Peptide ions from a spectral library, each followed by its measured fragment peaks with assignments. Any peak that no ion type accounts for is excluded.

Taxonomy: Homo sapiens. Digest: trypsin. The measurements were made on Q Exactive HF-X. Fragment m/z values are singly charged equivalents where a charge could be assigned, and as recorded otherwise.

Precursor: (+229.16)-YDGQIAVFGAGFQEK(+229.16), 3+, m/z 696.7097
101.071 16 immonium Q
120.081 65 immonium F
136.076 11 immonium Y
230.170 100 intact tag
376.276 65 y1
505.319 15 y2
633.380 13 y3
693.342 45 b4
806.427 31 b5
837.468 14 y5
877.462 31 b6
976.534 10 b7
Probability: 99%